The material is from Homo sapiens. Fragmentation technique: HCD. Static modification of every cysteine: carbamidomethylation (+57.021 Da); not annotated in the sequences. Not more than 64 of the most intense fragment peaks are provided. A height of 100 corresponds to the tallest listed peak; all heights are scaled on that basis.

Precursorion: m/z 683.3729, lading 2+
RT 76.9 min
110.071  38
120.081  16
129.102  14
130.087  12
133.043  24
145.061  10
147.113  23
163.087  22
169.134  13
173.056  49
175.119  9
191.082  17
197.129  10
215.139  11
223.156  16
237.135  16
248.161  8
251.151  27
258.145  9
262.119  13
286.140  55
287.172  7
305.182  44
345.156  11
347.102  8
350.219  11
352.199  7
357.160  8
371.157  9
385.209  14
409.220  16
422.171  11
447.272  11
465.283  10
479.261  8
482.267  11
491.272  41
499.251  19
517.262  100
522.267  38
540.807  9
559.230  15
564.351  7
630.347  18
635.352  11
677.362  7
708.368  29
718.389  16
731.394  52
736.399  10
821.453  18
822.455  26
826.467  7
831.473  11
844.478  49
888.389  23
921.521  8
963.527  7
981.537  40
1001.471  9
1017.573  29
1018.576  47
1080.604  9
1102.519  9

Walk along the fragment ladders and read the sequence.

For the precursor at m/z 683.3729 in charge state 2+, the neutral mass is 1364.731 Da.

From a start of water plus a proton (19.018), the y ions read from the C-terminal end:
y1 147.113: +128.095 = K
y2 248.161: +101.048 = T
y3 305.182: +57.021 = G
y5 517.262: +212.080 = a mass that would fit D + P
y6 630.347: +113.085 = L/I
y7 731.394: +101.047 = T
y8 844.478: +113.084 = L/I
y9 981.537: +137.059 = H
y10 1080.604: +99.067 = V
Subtracting the last y ion from MH+: 285.13 = a mass that would fit E + R, or V + W

b series from the N-terminal end, starting value H+ (1.007):
b 173.056: +172.049 = a mass that would fit D + G
b 286.140: +113.084 = L/I
b 385.209: +99.069 = V
b 522.267: +137.058 = H
b 635.352: +113.085 = L/I
b 736.399: +101.047 = T

These steps get as far as [172.049]LVHLTL[212.080]GTK, leaving the gaps open. Mass does not tell L from I, so L stands for either.

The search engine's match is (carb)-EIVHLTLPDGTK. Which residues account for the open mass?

172.049 = (carb)-E (calculated 172.048)
212.080 = PD (calculated 212.080)
Peptide mass: 1364.730 Da (calculated).

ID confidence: 99%
Ion assignments: {"110.071": "H immonium", "129.102": "y_1-H2O", "130.087": "y_1-NH3", "145.061": "a_1", "147.113": "y_1", "173.056": "b_1", "197.129": "int. LT-H2O", "215.139": "int. LT", "223.156": "int. HL-CO", "237.135": "int. VH", "248.161": "y_2", "251.151": "int. HL", "258.145": "a_2", "286.140": "b_2", "287.172": "y_3-H2O", "305.182": "y_3", "350.219": "int. IVH", "352.199": "int. HLT", "371.157": "int. PDGT", "385.209": "b_3", "465.283": "int. HLTL", "482.267": "y_9-H2O²⁺", "491.272": "y_9²⁺", "499.251": "y_5-H2O", "517.262": "y_5", "522.267": "b_4", "540.807": "y_10²⁺", "630.347": "y_6", "635.352": "b_5", "718.389": "b_6-H2O", "731.394": "y_7", "736.399": "b_6", "826.467": "y_8-H2O", "831.473": "b_7-H2O", "844.478": "y_8", "963.527": "y_9-H2O", "981.537": "y_9", "1080.604": "y_10"}
Likely co-fragmented peptide: ADCPVIAIDSFR, charge 2, m/z 682.34; its peaks: y_1 175.119, b_3 347.102, y_3 409.220, y_6 708.368, y_7 821.453, y_9 1017.573